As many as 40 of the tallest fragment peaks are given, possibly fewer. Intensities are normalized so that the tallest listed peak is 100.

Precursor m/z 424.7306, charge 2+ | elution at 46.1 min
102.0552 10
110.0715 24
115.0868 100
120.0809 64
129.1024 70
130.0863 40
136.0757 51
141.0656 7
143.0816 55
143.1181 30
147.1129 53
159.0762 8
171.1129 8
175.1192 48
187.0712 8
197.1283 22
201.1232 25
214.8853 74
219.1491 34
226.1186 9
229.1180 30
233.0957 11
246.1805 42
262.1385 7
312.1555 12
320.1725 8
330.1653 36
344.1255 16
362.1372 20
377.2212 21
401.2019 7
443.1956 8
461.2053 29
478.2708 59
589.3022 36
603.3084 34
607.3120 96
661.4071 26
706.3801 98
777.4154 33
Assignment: AAVETMVK, probability 0.99
Modified residues: none; Formula: C36H65N9O12S; Calculated mass: 847.4473 Da; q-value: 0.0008; Neutral mass: 847.447 Da; Order not fixed by the main ion series: none
Matched peaks:
147.1129: y1 +K
246.1805: y2 +V
377.2212: y3 +M
478.2708: y4 +T
607.3120: y5 +E
706.3801: y6 +V
777.4154: y7 +A
143.0816: b2 +AA
129.1024: y1-H2O
130.0863: y1-NH3
589.3022: y5-H2O
115.0868: a2
143.1181: int(AV-CO)
171.1129: int(AV)
201.1232: int(VE-CO)
229.1180: int(VE)
233.0957: int(TM)
312.1555: int(VET-H2O)
330.1653: int(VET)
344.1255: int(ETM-H2O)
362.1372: int(ETM)
401.2019: int(AVET)
461.2053: int(VETM)
102.0552: immonium E

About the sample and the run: Species of origin: Nautilia sp. PV-1. The sample: strain: PV-1; material: cells; genome: NZ_CP026530. Proteolysis was carried out with trypsin. Spectrometer: Q Exactive HF.